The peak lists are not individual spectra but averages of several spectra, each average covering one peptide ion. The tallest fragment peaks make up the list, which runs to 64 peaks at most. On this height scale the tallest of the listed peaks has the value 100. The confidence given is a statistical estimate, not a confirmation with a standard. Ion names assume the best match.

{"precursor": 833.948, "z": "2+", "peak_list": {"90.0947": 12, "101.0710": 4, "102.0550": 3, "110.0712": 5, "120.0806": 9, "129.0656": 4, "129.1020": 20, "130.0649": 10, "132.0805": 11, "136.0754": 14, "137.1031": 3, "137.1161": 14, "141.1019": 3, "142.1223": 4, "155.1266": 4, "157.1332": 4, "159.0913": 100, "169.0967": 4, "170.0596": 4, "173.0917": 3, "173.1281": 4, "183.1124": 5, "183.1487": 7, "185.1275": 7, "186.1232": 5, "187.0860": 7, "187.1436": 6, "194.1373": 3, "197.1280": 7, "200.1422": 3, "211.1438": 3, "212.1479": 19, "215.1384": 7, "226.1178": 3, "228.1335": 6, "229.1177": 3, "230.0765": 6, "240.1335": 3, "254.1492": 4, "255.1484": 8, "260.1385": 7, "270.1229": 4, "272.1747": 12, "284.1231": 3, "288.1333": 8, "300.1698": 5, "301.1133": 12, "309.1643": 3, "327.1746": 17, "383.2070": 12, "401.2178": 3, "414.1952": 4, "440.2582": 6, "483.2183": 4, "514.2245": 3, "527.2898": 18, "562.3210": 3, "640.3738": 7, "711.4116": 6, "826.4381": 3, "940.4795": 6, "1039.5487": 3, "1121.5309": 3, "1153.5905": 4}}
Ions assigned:
- 155.1266: y1 +K(+8)
- 212.1479: y2 +G
- 327.1746: y3 +D
- 440.2582: y4 +I
- 527.2898: y5 +S
- 640.3738: y6 +L
- 711.4116: y7 +A
- 826.4381: y8 +D
- 940.4795: y9 +N
- 1039.5487: y10 +V
- 1153.5905: y11 +N
- 215.1384: b2 +LT
- 401.2178: b3 +W
- 137.1161: y1-18
- 194.1373: y2-18
- 309.1643: y3-18
- 197.1280: b2-18
- 383.2070: b3-18
- 187.1436: a2
- 157.1332: internal AL-28
- 185.1275: internal AL
- 200.1422: internal LN-28
- 228.1335: internal LN
- 229.1177: internal ID
- 230.0765: internal ND
- 260.1385: internal TW-28
- 270.1229: internal TW-18
- 272.1747: internal WL-28
- 288.1333: internal TW
- 300.1698: internal WL
- 301.1133: internal NDA
- 414.1952: internal NDAL
- 159.0913: immonium W
Peptide candidates:
  LTWLNVNDALSIDGK(+8) 0.99
Molecular formula: C68[13C]6H119N17[15N]2O24
Species: Escherichia coli
Order not fixed by the main ion series: L1-T2

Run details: Sample from Escherichia coli. Fragmentation | HCD.